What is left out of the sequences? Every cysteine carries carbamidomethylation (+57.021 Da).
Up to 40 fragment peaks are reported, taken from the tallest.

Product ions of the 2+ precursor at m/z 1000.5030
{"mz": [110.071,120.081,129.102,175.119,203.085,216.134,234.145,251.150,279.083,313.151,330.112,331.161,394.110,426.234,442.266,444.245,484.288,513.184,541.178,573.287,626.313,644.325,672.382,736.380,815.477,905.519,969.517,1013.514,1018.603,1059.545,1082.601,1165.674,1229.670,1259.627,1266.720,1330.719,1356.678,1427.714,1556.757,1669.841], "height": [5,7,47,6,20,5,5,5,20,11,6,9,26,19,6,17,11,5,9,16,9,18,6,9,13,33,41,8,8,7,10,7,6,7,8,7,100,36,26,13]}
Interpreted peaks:
1356.68: y11
1427.71: y12
1556.76: y13
426.23: b4-18
644.33: b6
444.25: b4
573.29: b5
815.48: y6
1669.84: y14
313.15: b3-18
331.16: b3
626.31: b6-18
1259.63: y10
1059.55: y8
175.12: y1
442.27: int. KLEA
216.13: int. SK
Top candidate: DSKLEAPAEEDVWEILR, 99%
Molecular formula: C88H138N22O31; Precursor error: +0.8 ppm; Bond coverage: 8 of 16; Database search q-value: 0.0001; From protein: Myosin-binding protein C, cardiac-type (MYBPC3, Q14896); Location: 310-326; Species: Homo sapiens; Measured neutral mass: 1998.991 Da
Probable second peptide in the scan: M[Oxidation]MDFETFLPM[Oxidation]LQHISK/2 at m/z 1000.47, with y2 234.15, b2 279.08, b3 394.11, y4 484.29, b4 541.18, y8 969.52, y9 1082.60, y10 1229.67, y11 1330.72

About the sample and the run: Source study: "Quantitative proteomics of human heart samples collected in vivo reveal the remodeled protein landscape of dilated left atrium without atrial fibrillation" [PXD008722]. Organism(s): Homo sapiens. Recorded for this sample: material: right atrium biopsy; clinical group: mitral valve regurgitation; fraction: 5. Enzymatic digestion was performed using trypsin. Spectra were acquired by HCD fragmentation; the instrument was Q Exactive.